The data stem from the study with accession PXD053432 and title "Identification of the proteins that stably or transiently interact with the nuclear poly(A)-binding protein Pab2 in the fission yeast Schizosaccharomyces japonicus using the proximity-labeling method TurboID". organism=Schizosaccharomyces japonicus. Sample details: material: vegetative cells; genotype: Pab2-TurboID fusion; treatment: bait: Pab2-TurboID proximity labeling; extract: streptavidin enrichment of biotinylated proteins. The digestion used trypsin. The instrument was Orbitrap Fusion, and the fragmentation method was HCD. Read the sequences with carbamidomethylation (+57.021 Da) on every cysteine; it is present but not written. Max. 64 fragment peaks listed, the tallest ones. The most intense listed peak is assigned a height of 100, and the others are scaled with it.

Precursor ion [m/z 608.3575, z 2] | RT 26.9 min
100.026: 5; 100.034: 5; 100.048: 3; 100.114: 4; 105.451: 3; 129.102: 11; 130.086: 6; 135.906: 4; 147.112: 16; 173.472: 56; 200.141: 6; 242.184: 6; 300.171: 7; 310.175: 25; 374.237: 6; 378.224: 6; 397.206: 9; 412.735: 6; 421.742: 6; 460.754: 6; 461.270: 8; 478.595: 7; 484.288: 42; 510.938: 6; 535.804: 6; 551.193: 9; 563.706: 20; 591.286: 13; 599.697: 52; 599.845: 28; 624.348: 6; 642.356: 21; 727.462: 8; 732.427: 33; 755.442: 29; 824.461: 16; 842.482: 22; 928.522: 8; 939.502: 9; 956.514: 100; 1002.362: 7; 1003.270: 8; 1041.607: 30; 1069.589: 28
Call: RVIDGTLSNIK
Certainty: confident
Monoisotopic mass: 1214.6983 Da
Backbone bonds with an ion: 6 of 10
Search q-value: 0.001
Precursor neutral mass: 1214.700 Da
Stretches of unproven order: R1-D4, G5-T6
Annotated peaks:
100.026: 5 [?]; 100.034: 5 [?]; 100.048: 3 [?]; 100.114: 4 [?]; 105.451: 3 [?]; 129.102: 11 [y1-H2O+]; 130.086: 6 [y1-NH3+]; 135.906: 4 [?]; 147.112: 16 [y1+]; 173.472: 56 [?]; 200.141: 6 [?]; 242.184: 6 [?]; 300.171: 7 [?]; 310.175: 25 [?]; 374.237: 6 [y3+]; 378.224: 6 [b7++]; 397.206: 9 [?]; 412.735: 6 [b8-H2O++]; 421.742: 6 [b8++]; 460.754: 6 [?]; 461.270: 8 [y4+]; 478.595: 7 [?]; 484.288: 42 [b4+]; 510.938: 6 [?]; 535.804: 6 [?]; 551.193: 9 [?]; 563.706: 20 [?]; 591.286: 13 [?]; 599.697: 52 [?]; 599.845: 28 [p-NH3++]; 624.348: 6 [b6-H2O+]; 642.356: 21 [b6+]; 727.462: 8 [?]; 732.427: 33 [y7+]; 755.442: 29 [b7+]; 824.461: 16 [b8-H2O+]; 842.482: 22 [b8+]; 928.522: 8 [a9+]; 939.502: 9 [b9-NH3+]; 956.514: 100 [b9+]; 1002.362: 7 [?]; 1003.270: 8 [?]; 1041.607: 30 [y10-H2O+]; 1069.589: 28 [b10+]